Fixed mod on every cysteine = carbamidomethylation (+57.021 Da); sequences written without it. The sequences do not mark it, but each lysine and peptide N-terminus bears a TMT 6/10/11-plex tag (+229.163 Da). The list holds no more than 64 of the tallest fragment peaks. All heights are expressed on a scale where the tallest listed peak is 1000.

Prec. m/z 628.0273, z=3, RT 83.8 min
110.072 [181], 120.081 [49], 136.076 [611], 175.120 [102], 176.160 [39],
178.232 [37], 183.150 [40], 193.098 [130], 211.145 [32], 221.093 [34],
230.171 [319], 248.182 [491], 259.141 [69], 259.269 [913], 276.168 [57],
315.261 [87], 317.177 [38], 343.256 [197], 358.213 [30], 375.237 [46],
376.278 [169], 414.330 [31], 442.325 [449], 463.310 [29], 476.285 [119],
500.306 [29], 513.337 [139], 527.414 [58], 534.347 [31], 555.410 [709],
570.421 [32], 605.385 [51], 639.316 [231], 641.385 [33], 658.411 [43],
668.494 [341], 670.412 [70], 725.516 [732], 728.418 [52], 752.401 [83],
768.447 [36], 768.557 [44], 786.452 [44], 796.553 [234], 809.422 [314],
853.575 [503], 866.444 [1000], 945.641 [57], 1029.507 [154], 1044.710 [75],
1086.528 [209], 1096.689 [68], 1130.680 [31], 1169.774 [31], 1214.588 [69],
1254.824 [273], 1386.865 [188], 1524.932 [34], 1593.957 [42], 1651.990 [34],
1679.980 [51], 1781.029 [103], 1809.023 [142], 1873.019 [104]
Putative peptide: IVILGAGYGGLM(+31.99)TVTR
Chance of being right: 0.90
Modified residues: dioxidation on M12
Calculated mass: 1881.0597 Da
Backbone bonds with an ion: 15 of 15
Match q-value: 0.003
Species: Bacillus subtilis
Precursor neutral mass: 1881.060 Da
Order taken from the database: none
Fragment assignments: immonium Y at 136.08, y1 at 175.12, GY-CO internal at 193.10, GY internal at 221.09, intact tag at 230.17, y2-NH3 at 259.14, y2 at 276.17, a1 at 315.26, b1 at 343.26, y3-NH3 at 358.21, y3 at 375.24, a2 at 414.33, b2 at 442.33, y4 at 476.29, a3 at 527.41, b3 at 555.41, y5 at 639.32, b4 at 668.49, b5 at 725.52, y6 at 752.40, a6 at 768.56, b6 at 796.55, y7 at 809.42, b7 at 853.58, y8 at 866.44, y9 at 1029.51, y10 at 1086.53, b10 at 1130.68, y12 at 1214.59

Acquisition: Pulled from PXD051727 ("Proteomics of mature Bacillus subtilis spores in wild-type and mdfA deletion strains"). Source species: Bacillus subtilis PY79. Sample details: strain: PY79; material: mature spores; extract: high pH reversed-phase peptide fraction; fraction: 8. Protease: trypsin. The instrument in this experiment was Orbitrap Fusion.